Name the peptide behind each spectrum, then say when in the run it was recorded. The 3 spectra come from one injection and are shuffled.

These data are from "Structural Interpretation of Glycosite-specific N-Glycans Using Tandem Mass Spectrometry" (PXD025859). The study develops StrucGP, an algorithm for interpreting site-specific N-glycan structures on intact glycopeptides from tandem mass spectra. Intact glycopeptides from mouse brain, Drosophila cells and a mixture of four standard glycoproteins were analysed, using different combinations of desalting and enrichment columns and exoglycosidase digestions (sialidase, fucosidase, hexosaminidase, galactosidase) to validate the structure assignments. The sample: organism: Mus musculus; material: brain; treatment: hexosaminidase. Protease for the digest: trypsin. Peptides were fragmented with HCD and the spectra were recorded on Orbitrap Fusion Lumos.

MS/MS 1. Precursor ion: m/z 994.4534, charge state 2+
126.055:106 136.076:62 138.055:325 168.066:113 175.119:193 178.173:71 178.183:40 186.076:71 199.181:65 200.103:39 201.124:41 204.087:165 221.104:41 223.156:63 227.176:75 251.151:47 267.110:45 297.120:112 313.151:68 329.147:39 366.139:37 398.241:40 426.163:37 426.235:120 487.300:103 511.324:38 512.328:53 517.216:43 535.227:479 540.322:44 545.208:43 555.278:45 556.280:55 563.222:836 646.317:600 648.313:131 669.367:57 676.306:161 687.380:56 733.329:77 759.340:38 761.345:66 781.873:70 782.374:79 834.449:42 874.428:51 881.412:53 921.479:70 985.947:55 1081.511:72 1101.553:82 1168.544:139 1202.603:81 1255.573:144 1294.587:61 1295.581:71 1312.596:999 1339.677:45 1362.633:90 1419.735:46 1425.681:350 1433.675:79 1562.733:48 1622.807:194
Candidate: (pyro)-QGQEHIGSSC(cam)SFAEQALR 0.99
Ion assignments: {"y1": 175.119, "y4": 487.300, "y6": 687.380, "y7": 834.449, "y8": 921.479, "y9": 1081.511, "y10": 1168.544, "y11": 1255.573, "y12": 1312.596, "y13": 1425.681, "y14": 1562.733, "y14^2": 781.873, "b3": 297.120, "b4": 426.163, "b5": 563.222, "b6": 676.306, "b7": 733.329, "y6-H2O": 669.367, "y12-H2O": 1294.587, "y12-NH3": 1295.581, "b5-H2O": 545.208, "a5": 535.227, "a6": 648.313, "prec-NH3^2": 985.947, "internal-QA": 200.103, "internal-HI-CO": 223.156, "internal-HI": 251.151, "internal-EH": 267.110, "internal-AEQ": 329.147, "y14^2+i": 782.374}
Elution time: 60.2 minutes

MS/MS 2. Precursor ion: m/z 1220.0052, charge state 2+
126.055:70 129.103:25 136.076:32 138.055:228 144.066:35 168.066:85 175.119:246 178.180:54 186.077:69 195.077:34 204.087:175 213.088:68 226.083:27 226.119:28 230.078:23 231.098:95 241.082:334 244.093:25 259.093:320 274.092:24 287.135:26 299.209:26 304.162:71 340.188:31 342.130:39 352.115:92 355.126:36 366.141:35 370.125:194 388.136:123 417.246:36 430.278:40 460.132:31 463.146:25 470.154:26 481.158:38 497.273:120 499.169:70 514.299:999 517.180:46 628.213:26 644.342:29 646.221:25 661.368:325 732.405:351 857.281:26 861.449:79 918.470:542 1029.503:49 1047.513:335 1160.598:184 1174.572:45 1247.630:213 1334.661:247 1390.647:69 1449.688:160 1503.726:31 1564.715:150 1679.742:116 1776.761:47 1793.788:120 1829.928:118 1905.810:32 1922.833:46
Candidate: EEEEENDDDSSLEGEAFPLER 0.99
Ion assignments: {"y1": 175.119, "y2": 304.162, "y3": 417.246, "y4": 514.299, "y5": 661.368, "y6": 732.405, "y7": 861.449, "y8": 918.470, "y9": 1047.513, "y10": 1160.598, "y11": 1247.630, "y12": 1334.661, "y13": 1449.688, "y14": 1564.715, "y15": 1679.742, "y16": 1793.788, "y17": 1922.833, "b2": 259.093, "b3": 388.136, "b4": 517.180, "b5": 646.221, "y2-NH3": 287.135, "y4-NH3": 497.273, "y5-NH3": 644.342, "y9-H2O": 1029.503, "y16-NH3": 1776.761, "y17-NH3": 1905.810, "b2-H2O": 241.082, "b3-H2O": 370.125, "b4-H2O": 499.169, "b5-H2O": 628.213, "b7-H2O": 857.281, "a2": 231.098, "internal-EN-H2O": 226.083, "internal-ND": 230.078, "internal-EN": 244.093, "internal-PLE": 340.188, "internal-NDDD": 460.132}
Elution time: 69.9 minutes

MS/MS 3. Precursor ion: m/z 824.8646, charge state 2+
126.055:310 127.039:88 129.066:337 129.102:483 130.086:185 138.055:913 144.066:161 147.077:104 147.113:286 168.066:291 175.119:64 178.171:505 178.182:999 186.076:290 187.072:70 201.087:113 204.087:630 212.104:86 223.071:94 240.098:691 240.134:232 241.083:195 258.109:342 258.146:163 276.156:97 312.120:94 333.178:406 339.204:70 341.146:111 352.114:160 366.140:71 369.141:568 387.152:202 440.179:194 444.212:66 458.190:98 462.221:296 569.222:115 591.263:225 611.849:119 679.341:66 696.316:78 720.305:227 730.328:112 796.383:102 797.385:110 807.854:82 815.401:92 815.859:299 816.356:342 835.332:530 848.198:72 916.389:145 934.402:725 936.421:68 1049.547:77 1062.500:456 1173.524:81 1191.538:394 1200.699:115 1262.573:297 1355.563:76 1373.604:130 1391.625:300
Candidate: EQEAEKVDEEEGEK 0.99
Ion assignments: {"y1": 147.113, "y2": 276.156, "y3": 333.178, "y4": 462.221, "y5": 591.263, "y6": 720.305, "y7": 835.332, "y8": 934.402, "y9": 1062.500, "y10": 1191.538, "y11": 1262.573, "y12": 1391.625, "y12^2": 696.316, "b2": 258.109, "b3": 387.152, "b4": 458.190, "y1-H2O": 129.102, "y1-NH3": 130.086, "y2-H2O": 258.146, "y4-H2O": 444.212, "y8-H2O": 916.389, "y10-H2O": 1173.524, "y12-H2O": 1373.604, "b2-H2O": 240.098, "b2-NH3": 241.083, "b3-H2O": 369.141, "b4-H2O": 440.179, "b5-H2O": 569.222, "b7-H2O": 796.383, "b12-H2O": 1355.563, "prec-H2O^2": 815.859, "prec-NH3^2": 816.356, "internal-EG": 187.072, "internal-EA": 201.087}
Elution time: 25.4 minutes